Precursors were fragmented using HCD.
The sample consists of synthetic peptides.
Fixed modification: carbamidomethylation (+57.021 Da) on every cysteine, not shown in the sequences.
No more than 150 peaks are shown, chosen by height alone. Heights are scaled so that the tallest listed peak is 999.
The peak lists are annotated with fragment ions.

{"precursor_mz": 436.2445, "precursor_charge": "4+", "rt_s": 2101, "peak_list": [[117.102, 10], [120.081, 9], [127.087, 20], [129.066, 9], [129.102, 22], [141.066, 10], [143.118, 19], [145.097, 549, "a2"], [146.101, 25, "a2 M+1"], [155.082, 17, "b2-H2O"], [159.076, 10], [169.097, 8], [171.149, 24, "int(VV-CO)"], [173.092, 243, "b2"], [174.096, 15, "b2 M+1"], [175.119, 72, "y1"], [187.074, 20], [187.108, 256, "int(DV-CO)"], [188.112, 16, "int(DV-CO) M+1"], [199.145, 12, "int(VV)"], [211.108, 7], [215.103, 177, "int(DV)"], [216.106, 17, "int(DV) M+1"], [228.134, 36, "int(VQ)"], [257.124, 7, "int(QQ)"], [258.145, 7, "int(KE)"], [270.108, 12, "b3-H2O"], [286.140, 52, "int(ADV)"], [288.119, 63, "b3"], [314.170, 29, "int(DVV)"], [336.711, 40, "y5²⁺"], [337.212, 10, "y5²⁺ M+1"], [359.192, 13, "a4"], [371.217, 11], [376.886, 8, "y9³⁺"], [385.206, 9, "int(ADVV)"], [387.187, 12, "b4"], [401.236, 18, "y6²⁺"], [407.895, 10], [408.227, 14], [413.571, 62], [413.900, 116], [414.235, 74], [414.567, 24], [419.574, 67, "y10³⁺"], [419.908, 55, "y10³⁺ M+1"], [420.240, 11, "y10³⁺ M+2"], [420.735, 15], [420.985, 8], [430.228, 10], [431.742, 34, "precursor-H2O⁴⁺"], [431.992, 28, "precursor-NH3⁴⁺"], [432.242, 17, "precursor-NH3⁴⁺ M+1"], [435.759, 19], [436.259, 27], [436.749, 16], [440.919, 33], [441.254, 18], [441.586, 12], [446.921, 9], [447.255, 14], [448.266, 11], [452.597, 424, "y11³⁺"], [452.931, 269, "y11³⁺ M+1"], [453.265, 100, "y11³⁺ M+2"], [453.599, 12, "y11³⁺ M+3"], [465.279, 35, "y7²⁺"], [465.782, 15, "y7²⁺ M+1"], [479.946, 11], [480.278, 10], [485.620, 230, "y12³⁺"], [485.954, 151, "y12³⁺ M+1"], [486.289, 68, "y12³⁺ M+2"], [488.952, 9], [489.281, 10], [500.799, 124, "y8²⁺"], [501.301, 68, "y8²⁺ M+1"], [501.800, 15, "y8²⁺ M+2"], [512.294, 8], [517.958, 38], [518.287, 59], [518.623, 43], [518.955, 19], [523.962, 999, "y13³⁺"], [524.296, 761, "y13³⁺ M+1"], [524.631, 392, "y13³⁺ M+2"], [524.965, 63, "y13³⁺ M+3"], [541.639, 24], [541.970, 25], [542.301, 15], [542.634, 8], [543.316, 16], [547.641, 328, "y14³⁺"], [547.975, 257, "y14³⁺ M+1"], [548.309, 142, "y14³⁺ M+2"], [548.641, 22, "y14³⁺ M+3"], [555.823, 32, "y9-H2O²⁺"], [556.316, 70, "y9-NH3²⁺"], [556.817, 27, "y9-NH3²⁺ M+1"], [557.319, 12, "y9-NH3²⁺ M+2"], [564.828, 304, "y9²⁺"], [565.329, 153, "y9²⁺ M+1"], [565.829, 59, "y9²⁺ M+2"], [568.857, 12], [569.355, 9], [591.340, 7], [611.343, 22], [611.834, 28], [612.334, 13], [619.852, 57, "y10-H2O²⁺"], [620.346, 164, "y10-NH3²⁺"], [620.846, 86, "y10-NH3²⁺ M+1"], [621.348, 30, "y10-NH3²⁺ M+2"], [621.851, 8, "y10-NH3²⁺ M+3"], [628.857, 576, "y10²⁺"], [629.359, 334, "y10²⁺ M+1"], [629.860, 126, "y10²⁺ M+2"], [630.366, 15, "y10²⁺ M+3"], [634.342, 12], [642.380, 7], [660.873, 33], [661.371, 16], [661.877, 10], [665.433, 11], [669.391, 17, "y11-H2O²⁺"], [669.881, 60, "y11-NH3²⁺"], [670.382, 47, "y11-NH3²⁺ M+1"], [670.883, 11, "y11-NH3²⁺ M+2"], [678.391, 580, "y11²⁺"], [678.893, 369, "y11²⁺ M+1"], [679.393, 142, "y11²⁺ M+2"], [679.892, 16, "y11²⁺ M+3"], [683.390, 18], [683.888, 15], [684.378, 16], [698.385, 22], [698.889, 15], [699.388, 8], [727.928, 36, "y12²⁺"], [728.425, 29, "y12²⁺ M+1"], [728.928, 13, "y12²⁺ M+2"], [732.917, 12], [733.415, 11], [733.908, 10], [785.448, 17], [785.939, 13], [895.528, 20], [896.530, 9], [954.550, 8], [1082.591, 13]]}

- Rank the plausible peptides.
  TADVVQQAKEIIRDR - very strong

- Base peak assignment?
  Ion y13³⁺ is the peak at m/z 523.962: the last 13 residues (DVVQQAKEIIRDR), charge 3+.